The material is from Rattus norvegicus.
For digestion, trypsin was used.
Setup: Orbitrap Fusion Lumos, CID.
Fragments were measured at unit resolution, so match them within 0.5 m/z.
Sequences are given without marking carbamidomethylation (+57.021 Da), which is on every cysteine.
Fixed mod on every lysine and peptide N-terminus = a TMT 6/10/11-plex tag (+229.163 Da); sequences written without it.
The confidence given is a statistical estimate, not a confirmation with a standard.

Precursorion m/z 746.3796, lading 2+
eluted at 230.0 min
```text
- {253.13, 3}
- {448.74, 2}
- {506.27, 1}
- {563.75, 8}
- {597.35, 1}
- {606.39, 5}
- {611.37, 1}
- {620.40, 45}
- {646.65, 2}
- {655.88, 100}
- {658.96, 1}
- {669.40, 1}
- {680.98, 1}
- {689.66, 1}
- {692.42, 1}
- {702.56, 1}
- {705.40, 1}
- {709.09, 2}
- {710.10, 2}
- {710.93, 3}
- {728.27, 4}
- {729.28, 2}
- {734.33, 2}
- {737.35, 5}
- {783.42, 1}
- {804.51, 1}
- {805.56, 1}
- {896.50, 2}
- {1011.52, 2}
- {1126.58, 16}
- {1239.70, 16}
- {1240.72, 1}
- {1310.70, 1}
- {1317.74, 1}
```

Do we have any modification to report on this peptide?
No modifications to list.

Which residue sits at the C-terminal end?
Y, that is, tyrosine.

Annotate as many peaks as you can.
y2+ +AY at 253.13; b3+ +LYY at 669.40; b4+ +N at 783.42; b5+ +L at 896.50; b6+ +D at 1011.52; b7+ +D at 1126.58; b8+ +I at 1239.70; b9+ +A at 1310.70; precursor-H2O++ at 737.35; b8+ M+1 at 1240.72

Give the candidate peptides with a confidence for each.
LYYNLDDIAY (almost certain)

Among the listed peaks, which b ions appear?
b3, b4, b5, b6, b7, b8 and b9.